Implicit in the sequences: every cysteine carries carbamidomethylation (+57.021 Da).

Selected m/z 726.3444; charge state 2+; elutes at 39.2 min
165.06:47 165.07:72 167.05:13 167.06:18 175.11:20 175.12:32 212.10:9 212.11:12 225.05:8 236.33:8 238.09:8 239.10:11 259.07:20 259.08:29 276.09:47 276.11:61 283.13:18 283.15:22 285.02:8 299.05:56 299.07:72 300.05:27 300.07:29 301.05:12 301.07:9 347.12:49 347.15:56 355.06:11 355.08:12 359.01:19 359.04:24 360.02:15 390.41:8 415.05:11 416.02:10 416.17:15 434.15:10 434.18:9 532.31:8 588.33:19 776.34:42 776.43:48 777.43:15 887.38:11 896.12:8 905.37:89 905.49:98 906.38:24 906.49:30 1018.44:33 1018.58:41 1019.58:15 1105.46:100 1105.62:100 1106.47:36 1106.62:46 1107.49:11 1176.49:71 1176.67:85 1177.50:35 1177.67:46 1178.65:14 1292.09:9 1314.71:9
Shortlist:
- M[+15.9949]QASIESTGNLER, probability 0.99
Mods: oxidation on M1
Formula: C57H98N18O24S
Monoisotopic mass: 1450.6722 Da
Precursor mass error: +1.4 ppm
Explained intensity: 37%
Backbone bonds with an ion: 7 of 12
Neutral mass: 1450.674 Da
Order not shown by the fragments: M1-Q2, S7-T8, G9-E12
Peak annotations: [(175.12, "y1"), (259.08, "b2-NH3"), (276.11, "b2"), (347.15, "b3"), (416.17, "b4-H2O"), (434.15, "b4"), (588.33, "y5"), (776.43, "y7"), (777.43, "y7 13C"), (887.38, "y8-H2O"), (905.49, "y8"), (906.38, "y8 13C"), (1018.58, "y9"), (1019.58, "y9 13C"), (1105.62, "y10"), (1106.47, "y10 13C"), (1176.67, "y11"), (1177.50, "y11 13C")]

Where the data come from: The protease here was trypsin. Instrument | Orbitrap Fusion Lumos. The fragment scans are low resolution (about ±0.5 m/z).